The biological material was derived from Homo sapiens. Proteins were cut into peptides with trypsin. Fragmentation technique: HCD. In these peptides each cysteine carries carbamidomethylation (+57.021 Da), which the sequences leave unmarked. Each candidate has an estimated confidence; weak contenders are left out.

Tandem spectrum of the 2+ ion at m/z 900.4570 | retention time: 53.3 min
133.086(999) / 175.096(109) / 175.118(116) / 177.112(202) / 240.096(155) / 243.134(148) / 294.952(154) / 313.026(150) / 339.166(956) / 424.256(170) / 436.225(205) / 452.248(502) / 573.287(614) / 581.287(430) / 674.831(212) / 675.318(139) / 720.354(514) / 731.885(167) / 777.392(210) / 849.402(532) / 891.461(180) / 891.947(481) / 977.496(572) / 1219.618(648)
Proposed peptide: (pyro)-QQVLELEKEFHFNR, probability 99%
PTMs: cyclisation to pyroglutamate on the N-terminus | Calculated monoisotopic mass: 1798.9002 Da | Share of listed intensity explained: 75% | Order taken from the database: Q1-Q2, L6-E7, F12-N13
Peak identities: 175.118 = y1 | 240.096 = b2 | 243.134 = LE internal | 339.166 = b3 | 424.256 = a4 | 436.225 = y3 | 452.248 = b4 | 573.287 = y4 | 581.287 = b5 | 674.831 = y10++ | 720.354 = y5 | 849.402 = y6 | 891.461 = prec-H2O++ | 891.947 = prec-NH3++ | 977.496 = y7 | 1219.618 = y9